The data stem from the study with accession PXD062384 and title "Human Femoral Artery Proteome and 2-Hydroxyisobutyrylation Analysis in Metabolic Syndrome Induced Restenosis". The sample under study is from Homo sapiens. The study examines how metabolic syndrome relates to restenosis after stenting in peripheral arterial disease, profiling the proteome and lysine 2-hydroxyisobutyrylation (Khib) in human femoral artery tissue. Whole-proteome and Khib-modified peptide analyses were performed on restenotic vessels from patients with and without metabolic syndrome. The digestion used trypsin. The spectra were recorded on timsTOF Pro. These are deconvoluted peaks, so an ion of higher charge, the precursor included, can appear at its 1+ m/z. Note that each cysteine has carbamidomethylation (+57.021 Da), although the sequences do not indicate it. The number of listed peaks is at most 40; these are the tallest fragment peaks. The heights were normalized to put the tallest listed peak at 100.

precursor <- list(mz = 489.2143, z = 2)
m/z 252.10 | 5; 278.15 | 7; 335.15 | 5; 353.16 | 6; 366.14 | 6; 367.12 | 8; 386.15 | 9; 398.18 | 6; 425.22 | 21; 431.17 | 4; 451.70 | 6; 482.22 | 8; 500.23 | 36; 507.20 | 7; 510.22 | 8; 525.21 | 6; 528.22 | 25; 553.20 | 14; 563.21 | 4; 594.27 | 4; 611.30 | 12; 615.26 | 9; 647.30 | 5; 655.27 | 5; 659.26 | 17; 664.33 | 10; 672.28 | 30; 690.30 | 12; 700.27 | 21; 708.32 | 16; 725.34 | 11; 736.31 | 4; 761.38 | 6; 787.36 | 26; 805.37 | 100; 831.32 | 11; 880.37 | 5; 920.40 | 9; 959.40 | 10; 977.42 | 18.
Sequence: GDPN[Ammonia-loss]WFMK
Chance of being right: 70%
Neutral mass: 976.414 Da
Ion assignments: 252.10 [b3-H2O], 278.15 [y2], 367.12 [b4], 425.22 [y3], 431.17 [internal N[Ammonia-loss]WF], 451.70 [y7-H2O^2+], 525.21 [a5], 528.22 [internal PN[Ammonia-loss]WF], 553.20 [b5], 594.27 [y4-NH3], 611.30 [y4], 659.26 [internal PN[Ammonia-loss]WFM], 672.28 [a6], 700.27 [b6], 708.32 [y5], 805.37 [y6], 831.32 [b7], 920.40 [y7], 977.42 [precursor]